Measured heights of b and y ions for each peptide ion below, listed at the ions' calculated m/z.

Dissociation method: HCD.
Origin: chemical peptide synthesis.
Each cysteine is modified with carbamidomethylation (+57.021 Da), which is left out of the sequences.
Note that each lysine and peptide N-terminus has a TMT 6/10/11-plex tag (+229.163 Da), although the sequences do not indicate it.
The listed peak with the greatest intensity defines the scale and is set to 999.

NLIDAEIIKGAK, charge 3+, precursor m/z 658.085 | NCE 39
{644.424, 999} "y8^2";{504.334, 929} "y3";{685.408, 929} "b4";
{344.213, 839} "b1";{457.297, 729} "b2";{544.384, 480} "y6^2";
{885.488, 470} "b6";{570.381, 410} "b3";{376.276, 390} "y1";
{701.937, 370} "y9^2";{431.300, 300} "y4^2";{487.842, 300} "y5^2";
{758.479, 290} "y10^2";{861.592, 280} "y4";{734.961, 270} "b9^2";
{756.445, 210} "b5";{998.572, 190} "b7";{815.021, 180} "y11^2";
{447.313, 160} "y2";{763.471, 130} "b10^2";{974.676, 120} "y5";
{608.905, 110} "y7^2";{1111.656, 100} "b8";{798.990, 70} "b11^2";
{1087.760, 40} "y6";{1402.867, 40} "y9";{1216.803, 20} "y7";
{1287.840, 20} "y8"

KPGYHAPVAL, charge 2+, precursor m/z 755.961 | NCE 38
{521.316, 999} "b5^2";{556.834, 739} "b6^2";{587.428, 360} "b1";
{605.361, 180} "b7^2";{654.895, 180} "b8^2";{399.260, 150} "y4";
{1041.625, 140} "b5";{904.566, 90} "b4";{1112.662, 80} "b6";
{690.414, 70} "b9^2";{203.139, 40} "y2";{470.297, 30} "y5";
{741.502, 30} "b3";{924.494, 30} "y9";{302.207, 10} "y3";
{607.356, 10} "y6"

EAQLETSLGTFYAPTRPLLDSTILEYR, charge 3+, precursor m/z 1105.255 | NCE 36
{338.182, 999} "y2";{881.473, 928} "y7";{175.119, 500} "y1";
{359.213, 500} "b1";{558.308, 500} "b3";{800.435, 428} "b5";
{1319.721, 357} "y11";{430.250, 285} "b2";{671.393, 285} "b4";
{1217.147, 285} "b20^2";{901.483, 214} "b6";{988.515, 214} "b7";
{1257.666, 214} "y22^2";{1378.729, 214} "y24^2";{998.023, 143} "b16^2";
{1101.599, 143} "b8";{1107.084, 143} "y19^2";{1159.633, 143} "b19^2";
{1259.668, 143} "b10";{1322.187, 143} "y23^2";{1478.277, 143} "y26^2";
{580.309, 71} "y4";{794.441, 71} "y6";{837.465, 71} "y14^2";
{872.983, 71} "y15^2";{996.500, 71} "y8";{1078.573, 71} "y18^2";
{1158.620, 71} "b9";{1207.142, 71} "y21^2";{1260.663, 71} "b21^2";
{1311.187, 71} "b22^2";{1570.324, 71} "b26^2";{1640.837, 71} "b13"

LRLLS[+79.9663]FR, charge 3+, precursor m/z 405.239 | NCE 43
{250.181, 999} "b2^2";{175.119, 989} "y1";{343.254, 629} "b1";
{322.187, 340} "y2";{306.723, 140} "b3^2";{363.265, 120} "b4^2";
{245.096, 40} "y3^2";{499.355, 40} "b2";{612.439, 30} "b3"